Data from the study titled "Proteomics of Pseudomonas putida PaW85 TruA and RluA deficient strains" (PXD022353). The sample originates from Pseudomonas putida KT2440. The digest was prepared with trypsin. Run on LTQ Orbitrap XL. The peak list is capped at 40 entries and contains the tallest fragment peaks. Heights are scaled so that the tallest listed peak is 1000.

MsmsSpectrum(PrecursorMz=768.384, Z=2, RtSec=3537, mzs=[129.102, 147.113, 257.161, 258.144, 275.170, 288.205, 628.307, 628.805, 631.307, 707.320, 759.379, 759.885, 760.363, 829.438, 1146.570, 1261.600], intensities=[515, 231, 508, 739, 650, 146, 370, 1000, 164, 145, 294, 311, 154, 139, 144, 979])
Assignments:
y1 +K: 147.113
y2 +Q: 275.170
y6: 707.320
b7: 829.438
b10 +STE: 1146.570
b11 +D: 1261.600
b11^2: 631.307
y1-H2O: 129.102
y2-H2O: 257.161
y2-NH3: 258.144
precursor-H2O^2: 759.379
precursor-H2O^2+i: 759.885
Leading candidate: RVFHAAFSTEDQK - fairly high, 90%
Elemental formula: C68H102N20O21
Explained intensity: 74%
From protein: enoyl-CoA hydratase (PP_2217, Q88KS2)
Protein positions: 228-240
Precursor neutral mass: 1534.753 Da